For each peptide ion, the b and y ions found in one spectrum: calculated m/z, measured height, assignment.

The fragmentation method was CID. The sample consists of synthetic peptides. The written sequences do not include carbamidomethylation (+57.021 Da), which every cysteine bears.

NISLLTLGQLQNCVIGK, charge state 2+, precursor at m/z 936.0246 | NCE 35
	317.218:2000 y3
	416.287:400 y4
	428.250:400 b4
	530.284:100 y9++
	541.334:1000 b5
	558.795:100 y10++
	576.317:1700 y5
	615.337:900 y11++
	642.382:900 b6
	665.861:100 y12++
	690.360:4600 y6
	755.466:2400 b7
	778.945:700 y14++
	812.488:1200 b8
	818.419:5400 y7
	822.461:1200 y15++
	931.503:300 y8
	940.546:200 b9
	1053.630:3701 b10
	1059.562:2600 y9
	1116.583:10000 y10
	1181.689:2500 b11
	1229.667:2900 y11
	1295.732:1400 b12
	1330.715:2600 y12
	1443.799:800 y13
	1455.762:600 b13
	1554.831:2700 b14
	1556.883:600 y14
	1667.915:9102 b15
	1724.936:500 b16

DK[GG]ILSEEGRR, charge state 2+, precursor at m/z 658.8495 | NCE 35
	331.220:100 y2
	358.172:300 b2
	388.242:400 y3
	423.725:100 y7++
	471.256:400 b3
	480.267:300 y8++
	517.284:400 y4
	584.340:500 b4
	601.336:10000 y9++
	733.359:200 y6
	800.415:200 b6
	846.443:200 y7
	929.457:200 b7
	1142.580:300 b9

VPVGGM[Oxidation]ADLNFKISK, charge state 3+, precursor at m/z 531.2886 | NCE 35
	197.128:857 b2
	234.145:286 y2
	296.197:571 b3
	347.229:286 y3
	353.218:286 b4
	425.263:4571 y7++
	482.777:286 y8++
	518.295:571 y9++
	557.275:286 b6
	620.324:1143 y11++
	622.392:571 y5
	623.318:286 b12++
	628.312:286 b7
	648.834:7141 y12++
	679.860:571 b13++
	698.369:10000 y13++
	723.376:571 b14++
	736.435:571 y6
	743.339:2000 b8
	746.895:5997 y14++
	849.519:286 y7

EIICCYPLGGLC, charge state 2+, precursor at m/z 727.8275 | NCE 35
	243.134:1000 b2
	292.133:600 y2
	349.154:700 y3
	356.218:1400 b3
	406.175:2400 y4
	516.249:1100 b4
	616.312:10000 y6
	676.279:4399 b5
	779.376:5698 y7
	839.343:5098 b6
	936.395:100 b7
	939.406:1100 y8
	1049.479:3000 b8
	1099.437:3000 y9
	1106.501:1400 b9
	1163.522:1100 b10
	1212.521:200 y10
	1276.606:3101 b11

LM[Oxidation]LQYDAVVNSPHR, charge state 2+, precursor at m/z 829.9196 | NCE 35
	261.127:862 b2
	312.178:345 y2
	374.211:862 b3
	409.231:2932 y3
	496.263:3794 y4
	497.757:862 y9++
	502.269:1207 b4
	579.289:172 y10++
	610.306:6724 y5
	643.318:517 y11++
	665.333:1897 b5
	699.860:5171 y12++
	709.374:10000 y6
	742.864:690 b13++
	773.378:8105 y13++
	780.360:2759 b6
	808.442:5688 y7
	851.397:690 b7
	879.480:5688 y8
	950.465:3794 b8
	994.506:5864 y9
	1049.534:2241 b9
	1157.570:7070 y10
	1163.577:1207 b10
	1250.609:1379 b11
	1285.628:2585 y11
	1347.661:345 b12
	1398.712:2585 y12
	1484.720:1379 b13
	1545.748:172 y13

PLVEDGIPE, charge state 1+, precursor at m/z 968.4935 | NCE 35
	310.213:200 b3
	415.219:200 y4
	439.255:700 b4
	554.282:1801 b5
	611.304:1000 b6
	724.388:10000 b7
	821.440:600 b8

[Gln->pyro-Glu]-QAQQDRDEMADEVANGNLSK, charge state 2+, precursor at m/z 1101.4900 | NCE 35
	347.229:400 y3
	439.194:100 b4
	461.272:300 y4
	518.293:1200 y5
	523.759:200 y10++
	554.221:200 b5
	632.336:1600 y6
	636.251:200 b11++
	700.773:200 b12++
	703.373:2600 y7
	710.322:700 b6
	750.307:200 b13++
	785.826:400 b14++
	802.442:1600 y8
	825.349:8501 b7
	842.847:100 b15++
	871.358:1000 b16++
	882.397:200 y16++
	928.379:200 b17++
	931.484:5298 y9
	946.426:500 y17++
	954.391:3000 b8
	984.921:1600 b18++
	1010.455:300 y18++
	1028.437:300 b19++
	1045.974:100 y19++
	1046.511:1500 y10
	1085.432:2300 b9
	1117.548:700 y11
	1156.469:3000 b10
	1248.589:1200 y12
	1271.496:10000 b11
	1377.631:1400 y13
	1400.538:4099 b12
	1492.658:300 y14
	1499.607:5098 b13
	1570.644:3101 b14
	1648.760:100 y15
	1684.687:1700 b15
	1741.708:500 b16
	1855.751:700 b17
	1968.835:700 b18

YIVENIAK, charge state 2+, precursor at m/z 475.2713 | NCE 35
	218.150:100 y2
	277.155:2700 b2
	337.198:100 y6++
	376.223:400 b3
	445.277:300 y4
	574.320:1200 y5
	673.388:10000 y6
	732.393:200 b6
	786.472:300 y7
	803.430:200 b7

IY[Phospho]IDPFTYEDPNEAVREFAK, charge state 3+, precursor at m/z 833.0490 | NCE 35
	357.121:2200 b2
	365.218:100 y3
	470.205:700 b3
	580.807:1801 y10++
	585.232:1899 b4
	638.320:400 y11++
	650.362:200 y5
	702.841:600 y12++
	749.430:200 y6
	784.373:1400 y13++
	820.468:200 y7
	908.431:400 y15++
	930.401:400 b7
	949.510:400 y8
	956.957:10000 y16++
	1014.471:3000 y17++
	1063.553:200 y9
	1071.013:5298 y18++
	1093.464:200 b8
	1140.498:100 b18++
	1160.606:900 y10
	1176.017:300 b19++
	1192.528:900 y19++
	1222.507:100 b9
	1275.633:100 y11
	1337.534:400 b10

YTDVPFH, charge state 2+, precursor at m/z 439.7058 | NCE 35
	156.077:300 y1
	265.118:4700 b2
	358.174:200 y6++
	380.145:1000 b3
	400.198:3999 y3
	479.214:1300 b4
	499.266:1300 y4
	614.293:10000 y5
	715.341:1300 y6

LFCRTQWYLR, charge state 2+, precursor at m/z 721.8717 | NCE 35
	261.160:1428 b2
	288.203:1143 y2
	403.703:286 b6++
	421.190:1143 b3
	451.266:2285 y3
	496.742:857 b7++
	511.780:1143 y7++
	577.292:4285 b4
	578.274:1143 b8++
	591.795:3142 y8++
	634.816:2000 b9++
	637.346:6855 y4
	665.330:3428 y9++
	678.339:10000 b5
	765.404:2285 y5
	806.398:3142 b6
	866.452:7144 y6
	992.477:4285 b7
	1155.540:4285 b8
	1182.584:571 y8
	1268.625:7715 b9

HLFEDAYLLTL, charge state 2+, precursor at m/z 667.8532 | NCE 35
	233.150:900 y2
	346.234:200 y3
	398.219:100 b3
	438.698:200 b7++
	459.318:300 y4
	495.240:500 b8++
	551.782:2000 b9++
	602.306:10000 b10++
	622.381:300 y5
	642.288:100 b5
	713.325:100 b6
	876.389:500 b7
	989.473:1000 b8
	1102.557:1801 b9

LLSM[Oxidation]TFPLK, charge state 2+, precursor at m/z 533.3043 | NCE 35
	227.175:2100 b2
	260.197:100 y2
	314.207:200 b3
	357.250:2100 y3
	420.220:2600 y7++
	461.243:200 b4
	476.762:900 y8++
	504.318:1200 y4
	562.291:300 b5
	605.366:800 y5
	709.359:600 b6
	752.401:600 y6
	839.433:10000 y7
	919.496:400 b8
	952.517:300 y8

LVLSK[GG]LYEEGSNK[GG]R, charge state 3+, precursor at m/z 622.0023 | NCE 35
	213.160:1100 b2
	326.244:200 b3
	338.180:200 y5++
	402.702:300 y6++
	413.276:100 b4
	417.257:200 y2
	467.223:300 y7++
	531.300:500 y3
	548.755:1000 y8++
	595.327:400 b9++
	605.297:500 y9++
	618.332:100 y4
	655.414:200 b5
	667.354:300 b11++
	675.353:1400 y5
	726.365:1200 y10++
	768.498:500 b6
	769.882:3301 y11++
	804.396:600 y6
	826.424:10000 y12++
	845.444:100 b13++
	875.958:700 y13++
	931.561:200 b7
	933.438:300 y7
	1060.604:200 b8
	1096.502:100 y8